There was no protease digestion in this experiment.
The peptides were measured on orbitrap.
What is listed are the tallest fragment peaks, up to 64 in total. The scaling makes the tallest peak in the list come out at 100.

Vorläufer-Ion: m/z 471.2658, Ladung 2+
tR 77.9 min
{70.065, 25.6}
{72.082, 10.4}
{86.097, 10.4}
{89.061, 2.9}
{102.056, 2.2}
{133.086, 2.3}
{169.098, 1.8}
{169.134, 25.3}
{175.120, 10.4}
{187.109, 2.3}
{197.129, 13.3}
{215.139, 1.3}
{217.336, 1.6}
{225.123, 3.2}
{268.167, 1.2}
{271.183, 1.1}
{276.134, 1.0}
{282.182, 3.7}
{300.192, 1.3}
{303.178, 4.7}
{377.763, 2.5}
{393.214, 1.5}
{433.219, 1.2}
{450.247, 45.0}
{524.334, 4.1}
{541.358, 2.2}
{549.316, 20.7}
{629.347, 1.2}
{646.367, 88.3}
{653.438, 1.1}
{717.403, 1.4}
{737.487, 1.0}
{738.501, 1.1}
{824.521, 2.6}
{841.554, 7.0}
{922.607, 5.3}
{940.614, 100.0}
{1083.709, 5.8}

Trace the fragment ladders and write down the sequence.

The precursor is at m/z 471.2658, its charge is 2+, and its neutral mass is 940.517 Da.

Series: y; read from: C-terminus; start: water plus a proton (19.018):
y1 175.120: +156.102 = R
y2 303.178: +128.058 = Q
y3 450.247: +147.069 = F
y4 549.316: +99.069 = V
y5 646.367: +97.051 = P
y6 717.403: +71.036 = A
What is left from the last y ion to MH+: 224.12 = a gap, left open

Reading the b ions from the N-terminus, with a proton (1.007) as the start:
b? 225.123: +224.116 = a gap, left open
b? 393.214: +168.091 = possibly A + P (order not shown)

What the steps support is [gap 224.116]APVFQR; they leave the rest open.

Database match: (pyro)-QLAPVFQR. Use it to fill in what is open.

224.116 Da is (pyro)-QL, whose residues add up to 224.116.
Peptide mass: 940.513 Da (calculated).

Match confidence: secure, 99%
Marked peaks:
* 175.120 = y1 +R
* 303.178 = y2 +Q
* 450.247 = y3 +F
* 549.316 = y4 +V
* 646.367 = y5 +P
* 717.403 = y6 +A
* 225.123 = b2 +(pyro)-QL
* 393.214 = b4 +AP
* 433.219 = y3-NH3
* 629.347 = y5-NH3
* 197.129 = a2
* 268.167 = a3
* 169.098 = int(AP)
* 276.134 = int(FQ)
* 282.182 = int(LAP)
* 70.065 = immonium P
* 72.082 = immonium V
* 86.097 = immonium L/I